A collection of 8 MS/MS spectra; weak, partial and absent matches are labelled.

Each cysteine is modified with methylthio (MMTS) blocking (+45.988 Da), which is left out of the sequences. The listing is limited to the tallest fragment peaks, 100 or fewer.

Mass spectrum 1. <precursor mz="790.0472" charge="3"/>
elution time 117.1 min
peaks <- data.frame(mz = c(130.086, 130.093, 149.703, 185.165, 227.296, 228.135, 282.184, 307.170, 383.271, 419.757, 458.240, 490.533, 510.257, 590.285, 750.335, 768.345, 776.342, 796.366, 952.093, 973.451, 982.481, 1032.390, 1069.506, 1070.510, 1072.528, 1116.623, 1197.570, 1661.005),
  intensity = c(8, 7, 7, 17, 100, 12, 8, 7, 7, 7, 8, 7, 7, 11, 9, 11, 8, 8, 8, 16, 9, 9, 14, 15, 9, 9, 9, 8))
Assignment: LVSLDSGDADVVQSTIEEFSEK
Certainty: probable, 90%
Annotated peaks: a2 185.17, b10 973.45, y9 M+1 1070.51, y9 1069.51, y10-H2O 2+ 590.29, y6 768.35, y10 1197.57, b11 1072.53, y8 982.48, y6-H2O 750.34, b3-H2O 282.18, y1-NH3 130.09, y4 510.26

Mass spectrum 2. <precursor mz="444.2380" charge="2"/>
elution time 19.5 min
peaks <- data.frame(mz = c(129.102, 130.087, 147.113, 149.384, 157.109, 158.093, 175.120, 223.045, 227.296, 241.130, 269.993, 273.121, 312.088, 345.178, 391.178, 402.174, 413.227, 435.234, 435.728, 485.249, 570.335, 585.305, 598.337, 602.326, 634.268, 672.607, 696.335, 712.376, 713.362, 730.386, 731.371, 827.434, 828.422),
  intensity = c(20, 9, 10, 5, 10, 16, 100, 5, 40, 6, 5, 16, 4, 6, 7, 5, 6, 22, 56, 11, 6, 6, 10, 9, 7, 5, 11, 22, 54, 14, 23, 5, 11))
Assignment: REQALDR
Certainty: confident, 98%
Annotated peaks: y1 175.12, p-NH3 2+ 435.73, b6 713.36, y6 731.37, p-H2O 2+ 435.23, y2-NH3 273.12, y1-NH3 158.09, b6-NH3 696.34, b4 485.25, b5 598.34, y1-H2O 157.11, y5 602.33, y5-NH3 585.31, a5 570.34

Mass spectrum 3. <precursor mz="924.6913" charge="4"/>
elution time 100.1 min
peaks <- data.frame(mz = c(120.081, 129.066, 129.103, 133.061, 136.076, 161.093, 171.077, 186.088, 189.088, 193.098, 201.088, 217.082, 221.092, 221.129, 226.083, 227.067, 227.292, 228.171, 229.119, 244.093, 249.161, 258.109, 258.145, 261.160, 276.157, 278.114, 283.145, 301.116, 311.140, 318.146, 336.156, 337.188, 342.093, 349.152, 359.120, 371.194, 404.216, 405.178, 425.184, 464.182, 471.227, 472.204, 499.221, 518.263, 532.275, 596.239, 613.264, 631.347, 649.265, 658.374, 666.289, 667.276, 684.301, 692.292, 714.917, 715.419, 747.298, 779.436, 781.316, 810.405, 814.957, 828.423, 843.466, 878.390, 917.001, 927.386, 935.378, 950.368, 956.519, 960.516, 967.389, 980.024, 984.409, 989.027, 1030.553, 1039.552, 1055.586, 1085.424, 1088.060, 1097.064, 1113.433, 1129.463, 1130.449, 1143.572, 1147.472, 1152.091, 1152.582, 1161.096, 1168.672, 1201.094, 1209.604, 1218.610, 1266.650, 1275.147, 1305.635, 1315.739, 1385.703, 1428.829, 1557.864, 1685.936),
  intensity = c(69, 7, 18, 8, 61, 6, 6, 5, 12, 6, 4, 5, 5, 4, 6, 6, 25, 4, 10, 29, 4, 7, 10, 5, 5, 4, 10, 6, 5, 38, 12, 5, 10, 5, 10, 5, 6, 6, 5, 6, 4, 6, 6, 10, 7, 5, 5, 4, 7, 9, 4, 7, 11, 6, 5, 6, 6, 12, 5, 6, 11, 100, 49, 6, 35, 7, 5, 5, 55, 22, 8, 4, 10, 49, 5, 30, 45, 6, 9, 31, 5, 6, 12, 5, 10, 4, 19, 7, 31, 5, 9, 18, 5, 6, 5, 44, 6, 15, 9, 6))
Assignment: STFYNANEGYLDQDTGSFGAEIFIVKPAQQQEK
Certainty: confident, 99%
Annotated peaks: y7 828.42, F immonium 120.08, Y immonium 136.08, y8 956.52, y18 2+ 989.03, y15 2+ 843.47, y9 1055.59, y11 1315.74, b3-H2O 318.15, y16 2+ 917.00, y20 2+ 1097.06, y10 1168.67, y19 2+ 1039.55, int(NE) 244.09, y17 2+ 960.52, y21-NH3 2+ 1152.58, y1-H2O 129.10, y22 2+ 1218.61, y12 1428.83, b3 336.16, b10-NH3 1130.45, b2 189.09, y13 2+ 779.44, b6 684.30, y14 2+ 814.96, b10 1147.47, b9 984.41, y2-H2O 258.15, int(DQD) 359.12, int(FY-CO) 283.15, int(LD) 229.12, y11 2+ 658.37, y22-H2O 2+ 1209.60, y20-H2O 2+ 1088.06, y13 1557.86, b9-NH3 967.39, y21 2+ 1161.10, b6-NH3 667.28, int(QE) 258.11, y4 532.28, int(GA) 129.07, b8 927.39, b4 499.22, b2-H2O 171.08, y3 404.22, int(NEGY) 464.18, y15 1685.94, int(FGAE) 405.18, y7-H2O 810.41, int(LDQD) 472.20, b10-H2O 1129.46, y12 2+ M+1 715.42, int(NEG) 301.12, int(NE-H2O) 226.08, a2 161.09, y23 2+ 1275.15, int(GY-CO) 193.10, int(GAEI) 371.19, y19-H2O 2+ 1030.55, b5-NH3 596.24, int(FY) 311.14, y12 2+ 714.92, int(DT) 217.08, int(IF) 261.16, y23-NH3 2+ 1266.65, b5 613.26, b7-NH3 781.32, int(YNA) 349.15, int(GY) 221.09, y2 276.16, int(NA) 186.09, int(FYN) 425.18, y18-H2O 2+ 980.02, a4 471.23, b6-H2O 666.29, int(YN) 278.11, y21-H2O 2+ 1152.09, int(AE) 201.09, int(VK) 228.17

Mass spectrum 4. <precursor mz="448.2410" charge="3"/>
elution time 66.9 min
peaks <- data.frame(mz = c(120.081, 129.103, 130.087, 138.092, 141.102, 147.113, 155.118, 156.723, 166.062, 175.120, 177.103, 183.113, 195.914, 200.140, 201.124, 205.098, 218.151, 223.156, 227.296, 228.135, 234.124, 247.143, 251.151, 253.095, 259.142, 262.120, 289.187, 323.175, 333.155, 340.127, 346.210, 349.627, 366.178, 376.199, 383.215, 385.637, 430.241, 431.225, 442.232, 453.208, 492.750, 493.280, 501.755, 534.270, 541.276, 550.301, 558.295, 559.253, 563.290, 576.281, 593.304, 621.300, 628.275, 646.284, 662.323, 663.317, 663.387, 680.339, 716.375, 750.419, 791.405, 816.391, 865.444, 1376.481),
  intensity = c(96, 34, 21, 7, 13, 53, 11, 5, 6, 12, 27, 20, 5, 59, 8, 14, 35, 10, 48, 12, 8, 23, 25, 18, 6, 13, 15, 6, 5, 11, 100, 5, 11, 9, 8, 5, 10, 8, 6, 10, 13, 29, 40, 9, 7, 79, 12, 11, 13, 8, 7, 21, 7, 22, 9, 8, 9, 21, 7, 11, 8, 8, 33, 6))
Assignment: NLLHDSLGFGAAK
Certainty: confident, 99%
Annotated peaks: y4 346.21, F immonium 120.08, y6 550.30, a2 200.14, y1 147.11, y10 2+ 501.76, y2 218.15, y1-H2O 129.10, y9 865.44, y5 493.28, int(GF-CO) 177.10, int(LH) 251.15, y5 2+ 247.14, y1-NH3 130.09, b6 680.34, int(HD) 253.10, y3 289.19, int(GF) 205.10, int(GFG) 262.12, b11 2+ 563.29, y10-H2O 2+ 492.75, b2 228.14, y11 2+ 558.30, y8 750.42, int(LHD) 366.18, int(HDS) 340.13, int(LHDS) 453.21, int(LH-CO) 223.16, y7 663.39, b6-H2O 662.32, b5-NH3 576.28, b6-NH3 663.32, y2-NH3 201.12, b5 593.30, int(GFGA) 333.16

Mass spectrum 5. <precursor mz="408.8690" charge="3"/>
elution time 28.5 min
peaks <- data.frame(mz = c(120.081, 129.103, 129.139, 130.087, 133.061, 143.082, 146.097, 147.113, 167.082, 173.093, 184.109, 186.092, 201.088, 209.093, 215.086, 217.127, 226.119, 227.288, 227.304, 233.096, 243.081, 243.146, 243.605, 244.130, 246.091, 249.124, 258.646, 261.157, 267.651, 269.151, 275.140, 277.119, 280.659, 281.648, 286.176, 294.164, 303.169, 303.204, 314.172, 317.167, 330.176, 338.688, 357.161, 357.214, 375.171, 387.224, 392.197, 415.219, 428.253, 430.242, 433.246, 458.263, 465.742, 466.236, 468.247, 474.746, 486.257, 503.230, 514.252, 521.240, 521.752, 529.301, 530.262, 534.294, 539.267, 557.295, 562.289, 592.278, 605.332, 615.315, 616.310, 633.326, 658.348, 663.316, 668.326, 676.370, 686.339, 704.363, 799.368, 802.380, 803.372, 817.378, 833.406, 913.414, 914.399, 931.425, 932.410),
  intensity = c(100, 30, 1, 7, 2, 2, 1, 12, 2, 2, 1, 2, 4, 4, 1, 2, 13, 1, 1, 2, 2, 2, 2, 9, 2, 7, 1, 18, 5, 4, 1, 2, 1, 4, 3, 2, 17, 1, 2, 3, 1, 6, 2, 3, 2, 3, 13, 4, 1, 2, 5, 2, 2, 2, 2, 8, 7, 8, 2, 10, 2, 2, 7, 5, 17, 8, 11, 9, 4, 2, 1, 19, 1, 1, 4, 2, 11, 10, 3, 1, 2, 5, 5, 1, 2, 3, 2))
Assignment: FIFDSAFSYK
Certainty: confident, 98%
Annotated peaks: F immonium 120.08, y1-H2O 129.10, y9 2+ 539.27, y1 147.11, b5-H2O 592.28, y9-H2O 2+ 530.26, y1-NH3 130.09, y7 817.38, y7-H2O 799.37, y5 615.32, b6-H2O 663.32

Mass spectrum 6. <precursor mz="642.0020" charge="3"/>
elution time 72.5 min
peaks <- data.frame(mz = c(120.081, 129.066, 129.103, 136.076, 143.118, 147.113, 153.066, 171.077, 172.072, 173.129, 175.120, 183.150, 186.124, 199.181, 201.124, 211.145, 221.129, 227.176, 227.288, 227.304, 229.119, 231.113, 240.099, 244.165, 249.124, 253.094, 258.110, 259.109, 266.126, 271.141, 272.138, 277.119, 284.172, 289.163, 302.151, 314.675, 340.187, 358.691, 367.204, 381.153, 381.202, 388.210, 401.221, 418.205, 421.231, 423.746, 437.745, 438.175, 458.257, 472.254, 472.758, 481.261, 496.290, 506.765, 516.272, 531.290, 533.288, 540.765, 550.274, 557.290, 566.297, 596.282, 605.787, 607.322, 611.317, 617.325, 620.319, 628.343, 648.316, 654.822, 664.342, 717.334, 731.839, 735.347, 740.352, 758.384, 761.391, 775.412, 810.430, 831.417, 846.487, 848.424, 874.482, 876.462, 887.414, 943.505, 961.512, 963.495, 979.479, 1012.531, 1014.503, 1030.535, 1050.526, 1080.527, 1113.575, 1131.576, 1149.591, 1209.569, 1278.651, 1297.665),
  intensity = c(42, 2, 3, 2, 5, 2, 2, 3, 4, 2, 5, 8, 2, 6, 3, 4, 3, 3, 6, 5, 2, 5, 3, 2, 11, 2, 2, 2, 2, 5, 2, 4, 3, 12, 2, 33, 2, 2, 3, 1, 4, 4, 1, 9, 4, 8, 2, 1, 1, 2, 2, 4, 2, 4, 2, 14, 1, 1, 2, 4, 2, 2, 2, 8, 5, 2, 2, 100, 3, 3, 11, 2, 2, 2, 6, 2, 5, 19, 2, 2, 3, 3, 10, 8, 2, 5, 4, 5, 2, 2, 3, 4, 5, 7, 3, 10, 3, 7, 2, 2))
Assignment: ILDHQGPLSSTFPIENR
Certainty: confident, 99%
Annotated peaks: y5 628.34, F immonium 120.08, y5 2+ 314.68, y6 775.41, y4 531.29, y2 289.16, int(TF) 249.12, b6 664.34, b8 874.48, b11-H2O 1131.58, y3 418.21, b5 607.32, int(PL-CO) 183.15, y7 876.46, a2 199.18, y8 963.50, y1 175.12, b9-H2O 943.51, int(TF-H2O) 231.11, y5-NH3 611.32, y9 1050.53, b7 761.39, b7 2+ 381.20, b10-H2O 1030.54, int(PL) 211.15, b9 961.51, y6 2+ 388.21, b9 2+ 481.26, a8 846.49, b11 1149.59, int(TF-CO) 221.13, b2 227.18, int(LS) 201.12, b8 2+ 437.75, b12-H2O 1278.65, y2-NH3 272.14, b11-H2O 2+ 566.30, int(LD) 229.12, b9-H2O 2+ M+1 472.76, int(DH) 253.09, int(HQ) 266.13, int(LS-CO) 173.13, int(PIE) 340.19, y6-NH3 758.38, b9-H2O 2+ 472.25, int(DHQ) 381.15, int(DHQG) 438.18

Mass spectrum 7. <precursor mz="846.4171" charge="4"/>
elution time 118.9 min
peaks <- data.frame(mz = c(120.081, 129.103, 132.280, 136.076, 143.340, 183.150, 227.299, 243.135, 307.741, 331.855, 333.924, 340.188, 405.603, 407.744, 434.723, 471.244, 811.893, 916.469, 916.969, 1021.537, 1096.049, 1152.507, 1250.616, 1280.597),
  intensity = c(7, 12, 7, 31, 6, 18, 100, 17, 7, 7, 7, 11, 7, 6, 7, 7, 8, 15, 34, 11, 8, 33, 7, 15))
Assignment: IELNTSSVGYQCPIPIELVKPMGDIDYEGR
Certainty: possible, 60%
Other possibilities: something unlisted (possible, 40%)
Annotated peaks: y10 1152.51, Y immonium 136.08, b2 243.14, y11 1280.60, y16 2+ 916.47, y18 2+ 1021.54, int(PIE) 340.19, y19 2+ 1096.05

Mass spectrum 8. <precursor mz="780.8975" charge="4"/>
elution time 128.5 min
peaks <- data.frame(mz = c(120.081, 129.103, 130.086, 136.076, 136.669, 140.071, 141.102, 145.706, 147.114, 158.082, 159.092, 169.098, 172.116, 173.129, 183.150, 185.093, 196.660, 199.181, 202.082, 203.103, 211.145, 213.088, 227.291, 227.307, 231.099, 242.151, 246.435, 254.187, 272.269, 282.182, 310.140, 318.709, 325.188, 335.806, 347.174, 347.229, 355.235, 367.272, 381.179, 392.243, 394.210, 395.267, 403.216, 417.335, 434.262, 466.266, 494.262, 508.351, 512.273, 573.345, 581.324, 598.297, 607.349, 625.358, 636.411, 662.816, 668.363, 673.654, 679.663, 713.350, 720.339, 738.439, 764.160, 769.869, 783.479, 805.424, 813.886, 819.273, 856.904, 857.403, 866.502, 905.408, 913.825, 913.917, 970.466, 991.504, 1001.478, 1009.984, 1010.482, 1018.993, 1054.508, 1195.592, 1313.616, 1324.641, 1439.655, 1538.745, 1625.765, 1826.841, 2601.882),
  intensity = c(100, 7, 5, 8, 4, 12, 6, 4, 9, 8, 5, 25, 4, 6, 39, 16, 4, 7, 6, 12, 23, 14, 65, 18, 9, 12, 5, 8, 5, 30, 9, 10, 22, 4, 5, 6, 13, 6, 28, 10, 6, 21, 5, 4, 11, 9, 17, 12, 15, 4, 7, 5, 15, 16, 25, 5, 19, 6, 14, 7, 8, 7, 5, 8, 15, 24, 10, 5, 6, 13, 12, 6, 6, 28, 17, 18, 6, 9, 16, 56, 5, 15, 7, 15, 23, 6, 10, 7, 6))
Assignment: ETPAIILQFAPLNSSVDEGFWHSFSSLK
Certainty: confident, 99%
Annotated peaks: F immonium 120.08, y18 2+ 1018.99, int(PL-CO) 183.15, int(PAI) 282.18, y16 2+ 913.92, b4-H2O 381.18, int(PAIILQ) 636.41, int(PA) 169.10, y7 805.42, y12 1439.66, int(PL) 211.15, int(PLN) 325.19, int(PAII) 395.27, y6 668.36, y8 991.50, y17 2+ 970.47, b5-H2O 494.26, b6 625.36, y18-NH3 2+ 1010.48, b6-H2O 607.35, y11 1324.64, b5 512.27, y10 1195.59, y18 3+ 679.66, b2-H2O 213.09, y15 2+ M+1 857.40, int(ILQ) 355.24, int(PAIIL) 508.35, a2 203.10, b8 866.50, int(LQ) 242.15, y4 434.26, y14 1625.77, b2 231.10, y18-H2O 2+ 1009.98, b3-H2O 310.14, y1 147.11, y13 2+ 769.87, y12 2+ 720.34, y1-H2O 129.10, y16 1826.84, b7 738.44, y5 581.32, y7-H2O 2+ 394.21, y15 2+ 856.90, y13 1538.75, int(NS) 202.08, y16-NH3 2+ 905.41, y3 347.23, int(PA-CO) 141.10, y11 2+ 662.82, W immonium 159.09, y7 2+ 403.22, y1-NH3 130.09, y10 2+ 598.30, int(QFA) 347.17, y19 2+ 1054.51

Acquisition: Sample organism: Arabidopsis thaliana. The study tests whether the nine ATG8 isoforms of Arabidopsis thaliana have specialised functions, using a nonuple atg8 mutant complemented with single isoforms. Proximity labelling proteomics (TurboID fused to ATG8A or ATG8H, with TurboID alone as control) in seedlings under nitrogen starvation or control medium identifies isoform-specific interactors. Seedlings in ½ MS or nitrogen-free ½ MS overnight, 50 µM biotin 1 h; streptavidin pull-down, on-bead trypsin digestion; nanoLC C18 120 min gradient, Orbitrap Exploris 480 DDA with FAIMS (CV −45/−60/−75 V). The sample: strain: Col-0; material: seedlings, 7-day-old; extract: streptavidin pull-down of biotinylated proteins, on-bead trypsin digest. The protease here was trypsin. Data were collected with HCD fragmentation on Orbitrap Exploris 480.